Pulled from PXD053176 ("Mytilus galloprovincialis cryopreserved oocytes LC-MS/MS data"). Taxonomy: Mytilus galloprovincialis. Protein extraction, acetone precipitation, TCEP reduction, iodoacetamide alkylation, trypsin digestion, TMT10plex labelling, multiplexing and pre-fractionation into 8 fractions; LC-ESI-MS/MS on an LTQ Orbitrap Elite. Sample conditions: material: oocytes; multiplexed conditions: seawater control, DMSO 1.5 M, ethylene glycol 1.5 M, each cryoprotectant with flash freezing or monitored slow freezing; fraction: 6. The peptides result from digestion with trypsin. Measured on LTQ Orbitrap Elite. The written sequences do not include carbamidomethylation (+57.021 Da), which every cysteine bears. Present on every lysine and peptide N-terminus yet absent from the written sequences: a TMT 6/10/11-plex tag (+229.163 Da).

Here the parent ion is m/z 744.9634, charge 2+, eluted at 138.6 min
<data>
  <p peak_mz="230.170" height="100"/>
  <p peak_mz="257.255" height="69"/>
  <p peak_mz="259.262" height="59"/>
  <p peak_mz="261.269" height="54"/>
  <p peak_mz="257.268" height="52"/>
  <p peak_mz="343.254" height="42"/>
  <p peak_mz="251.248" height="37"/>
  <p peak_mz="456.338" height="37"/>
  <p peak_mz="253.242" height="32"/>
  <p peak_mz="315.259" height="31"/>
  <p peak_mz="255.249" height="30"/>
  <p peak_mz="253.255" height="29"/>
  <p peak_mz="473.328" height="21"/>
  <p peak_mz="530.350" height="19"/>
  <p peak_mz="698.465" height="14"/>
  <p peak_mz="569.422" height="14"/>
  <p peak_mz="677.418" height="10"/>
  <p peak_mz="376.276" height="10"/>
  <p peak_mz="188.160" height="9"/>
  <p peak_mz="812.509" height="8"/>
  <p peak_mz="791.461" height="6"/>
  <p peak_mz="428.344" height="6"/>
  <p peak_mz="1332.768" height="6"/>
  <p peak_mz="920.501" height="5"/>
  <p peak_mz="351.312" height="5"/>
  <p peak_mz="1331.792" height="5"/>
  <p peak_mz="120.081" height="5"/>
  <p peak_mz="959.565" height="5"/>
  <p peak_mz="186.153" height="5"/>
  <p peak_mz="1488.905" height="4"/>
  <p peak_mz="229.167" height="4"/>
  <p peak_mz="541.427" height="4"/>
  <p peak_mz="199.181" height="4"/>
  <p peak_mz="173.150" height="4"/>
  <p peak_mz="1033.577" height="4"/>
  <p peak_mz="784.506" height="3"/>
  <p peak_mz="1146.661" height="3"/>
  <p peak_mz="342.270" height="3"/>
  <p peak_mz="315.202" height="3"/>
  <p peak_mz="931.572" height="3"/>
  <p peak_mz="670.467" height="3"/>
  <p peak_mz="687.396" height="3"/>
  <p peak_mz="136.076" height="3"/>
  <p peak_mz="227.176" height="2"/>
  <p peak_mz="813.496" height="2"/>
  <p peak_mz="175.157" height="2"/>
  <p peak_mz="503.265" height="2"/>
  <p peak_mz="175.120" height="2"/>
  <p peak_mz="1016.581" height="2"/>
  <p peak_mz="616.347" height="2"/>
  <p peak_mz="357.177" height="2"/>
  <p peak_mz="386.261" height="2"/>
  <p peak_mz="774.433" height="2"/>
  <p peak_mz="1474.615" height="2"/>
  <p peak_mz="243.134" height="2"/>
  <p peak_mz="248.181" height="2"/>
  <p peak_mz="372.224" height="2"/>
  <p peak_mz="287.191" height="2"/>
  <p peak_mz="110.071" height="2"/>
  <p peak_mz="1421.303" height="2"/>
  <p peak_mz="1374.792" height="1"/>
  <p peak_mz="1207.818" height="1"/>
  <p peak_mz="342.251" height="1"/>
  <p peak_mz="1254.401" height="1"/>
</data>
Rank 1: ILIENFGPK
Estimated probability: 99%
Lower-ranked matches: none found
Calculated monoisotopic mass: 1487.9117 Da | Mass error: +0.3 ppm | Intensity explained: 42% | Backbone bonds with an ion: 8 of 8 | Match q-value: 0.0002 | Protein: Vitellogenin domain-containing protein (MGAL_10B068583, A0A8B6DJL7) | Protein positions: 564-572 | Protein's organism: Mytilus galloprovincialis | Order not shown by the fragments: none
Fragment ions:
230.170 tag ion
343.254 b1
456.338 b2
315.259 a1
473.328 y2
530.350 y3
698.465 b4
569.422 b3
677.418 y4
376.276 y1
812.509 b5
791.461 y5
428.344 a2
920.501 y6
120.081 Imm-F
541.427 a3
670.467 a4
357.177 internal IEN
774.433 y5-NH3